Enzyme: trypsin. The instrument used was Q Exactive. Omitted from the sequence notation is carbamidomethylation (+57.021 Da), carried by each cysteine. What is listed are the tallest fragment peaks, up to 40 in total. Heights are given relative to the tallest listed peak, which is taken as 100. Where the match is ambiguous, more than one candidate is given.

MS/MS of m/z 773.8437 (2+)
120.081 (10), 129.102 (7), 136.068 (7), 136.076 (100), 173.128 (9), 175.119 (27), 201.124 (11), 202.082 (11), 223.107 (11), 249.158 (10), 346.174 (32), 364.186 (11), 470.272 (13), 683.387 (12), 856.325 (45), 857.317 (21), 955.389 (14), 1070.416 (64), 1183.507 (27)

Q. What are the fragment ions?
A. 175.119 (y1 +R) | 856.325 (y6) | 955.389 (y7 +V) | 1070.416 (y8 +D) | 1183.507 (y9 +L) | 201.124 (b2 +LS) | 364.186 (b3 +Y) | 346.174 (b3-H2O) | 173.128 (a2) | 136.076 (imm Y)

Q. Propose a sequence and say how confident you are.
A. LSYLDVNYCEDR 99%

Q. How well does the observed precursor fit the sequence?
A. Theoretical m/z = 773.8458, thus error = -2.7 ppm.

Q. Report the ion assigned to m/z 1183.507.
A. For m/z 1183.507, the assignment is y9: the last 9 residues (LDVNYCEDR), charge 1+.

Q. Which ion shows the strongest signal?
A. The signal at m/z 136.076 corresponds to imm Y, namely the immonium ion of tyrosine.